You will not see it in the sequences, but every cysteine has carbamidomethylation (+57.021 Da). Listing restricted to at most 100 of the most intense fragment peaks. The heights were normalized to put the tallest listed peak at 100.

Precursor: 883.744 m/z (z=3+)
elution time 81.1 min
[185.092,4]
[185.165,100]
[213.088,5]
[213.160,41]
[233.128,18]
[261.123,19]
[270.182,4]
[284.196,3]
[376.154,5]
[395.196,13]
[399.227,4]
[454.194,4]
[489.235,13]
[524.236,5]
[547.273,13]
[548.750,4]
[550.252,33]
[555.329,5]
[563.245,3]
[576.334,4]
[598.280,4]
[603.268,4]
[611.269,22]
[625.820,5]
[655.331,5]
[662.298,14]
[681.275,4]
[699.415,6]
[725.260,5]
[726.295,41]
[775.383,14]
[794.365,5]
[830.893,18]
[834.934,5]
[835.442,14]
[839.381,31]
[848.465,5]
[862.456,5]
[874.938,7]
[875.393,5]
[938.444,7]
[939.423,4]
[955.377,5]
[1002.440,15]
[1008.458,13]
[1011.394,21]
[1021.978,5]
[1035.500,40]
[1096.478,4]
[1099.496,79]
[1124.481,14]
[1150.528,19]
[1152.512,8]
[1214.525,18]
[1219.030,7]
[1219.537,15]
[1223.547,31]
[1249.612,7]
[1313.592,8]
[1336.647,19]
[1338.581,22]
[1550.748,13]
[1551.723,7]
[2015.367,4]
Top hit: LVADGSPHCGTAGIVDPYLDSEM(+15.99)TK (firm)
Molecular formula: C112H177N29O41S2
Intensity explained: 71%
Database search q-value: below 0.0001
Order taken from the database: L1-V2, G5-G13, M23-K25
What each peak is: 185.092 int. SP; 185.165 a2+; 213.088 int. DP; 213.160 b2+; 233.128 int. PY-CO; 261.123 int. PY; 270.182 int. GIV; 284.196 b3+; 395.196 y3+; 399.227 b4+; 489.235 int. DPYL; 524.236 y4+; 547.273 y5-CH4SO+; 550.252 y9++; 603.268 b13-H2O++; 611.269 y5+; 662.298 y6-CH4SO+; 726.295 y6+; 775.383 y7-CH4SO+; 839.381 y7+; 938.444 y8-CH4SO+; 1002.440 y8+; 1035.500 y9-CH4SO+; 1099.496 y9+; 1150.528 y10-CH4SO+; 1214.525 y10+; 1219.030 y23++; 1219.537 y23++ M+1; 1223.547 b13+; 1313.592 y11+

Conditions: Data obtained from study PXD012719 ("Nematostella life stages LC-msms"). The sample was prepared from Nematostella vectensis. The proteins had been digested by trypsin. Mass spectrometer: Q Exactive. Fragmentation method: HCD.